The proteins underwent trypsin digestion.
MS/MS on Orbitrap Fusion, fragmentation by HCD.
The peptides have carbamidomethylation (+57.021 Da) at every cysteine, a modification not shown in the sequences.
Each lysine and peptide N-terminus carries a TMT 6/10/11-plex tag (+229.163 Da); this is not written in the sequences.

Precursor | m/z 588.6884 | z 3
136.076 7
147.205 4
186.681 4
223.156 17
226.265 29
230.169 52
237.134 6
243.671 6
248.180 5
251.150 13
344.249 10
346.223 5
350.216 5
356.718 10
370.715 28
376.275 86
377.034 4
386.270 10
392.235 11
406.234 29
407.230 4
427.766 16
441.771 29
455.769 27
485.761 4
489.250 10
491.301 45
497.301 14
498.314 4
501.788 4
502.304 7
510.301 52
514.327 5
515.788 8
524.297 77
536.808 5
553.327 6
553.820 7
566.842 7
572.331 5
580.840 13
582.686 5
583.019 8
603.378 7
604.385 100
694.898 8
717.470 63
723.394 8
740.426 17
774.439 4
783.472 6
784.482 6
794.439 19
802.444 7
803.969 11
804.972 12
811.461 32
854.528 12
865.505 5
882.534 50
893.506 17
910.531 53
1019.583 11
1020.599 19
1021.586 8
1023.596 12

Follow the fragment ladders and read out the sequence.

The precursor at m/z 588.6884, charge 3+, has a neutral mass of 1763.043 Da.

Stepping through the y ions from the C-terminus, beginning from water plus a proton (19.018):
y1 376.275: +357.257 = K(+229.16)
y2 491.301: +115.026 = D
y3 604.385: +113.084 = L/I
y4 717.470: +113.085 = L/I
y5 854.528: +137.058 = H
How far from the last y ion to MH+? 909.52 = residues not identified by this step

Here is the b series, read from the N-terminus and starting from a proton (1.007):
b1 386.270: +385.263 = R with the terminal +229.16
b2 514.327: +128.057 = Q
b4 740.426: +226.099 = a gap (could be E + P, in either order)
b5 811.461: +71.035 = A
b6 910.531: +99.070 = V

The steps fix RQ[226.099 Da]AVHLLDK, where a mass stands for residues that they leave open. Leu and Ile weigh the same, so both are written L.

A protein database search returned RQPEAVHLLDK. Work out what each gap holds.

- PE: calculated 226.095, observed 226.099
The peptide's calculated mass is 1763.046 Da.

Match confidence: confident
Peaks accounted for:
| m/z | ion |
|---|---|
| 376.28 | y1+ |
| 491.30 | y2+ |
| 604.39 | y3+ |
| 717.47 | y4+ |
| 854.53 | y5+ |
| 427.77 | y5++ |
| 386.27 | b1+ |
| 514.33 | b2+ |
| 740.43 | b4+ |
| 370.72 | b4++ |
| 811.46 | b5+ |
| 406.23 | b5++ |
| 910.53 | b6+ |
| 455.77 | b6++ |
| 524.30 | b7++ |
| 580.84 | b8++ |
| 694.90 | b10++ |
| 497.30 | b2-NH3+ |
| 723.39 | b4-NH3+ |
| 794.44 | b5-NH3+ |
| 893.51 | b6-NH3+ |
| 515.79 | b7-NH3++ |
| 572.33 | b8-NH3++ |
| 582.69 | p-H2O+++ |
| 882.53 | p++ |
| 223.16 | HL-CO internal |
| 237.13 | VH internal |
| 251.15 | HL internal |
| 350.22 | VHL internal |
| 230.17 | whole tag |
| 583.02 | p-H2O+++ isotope |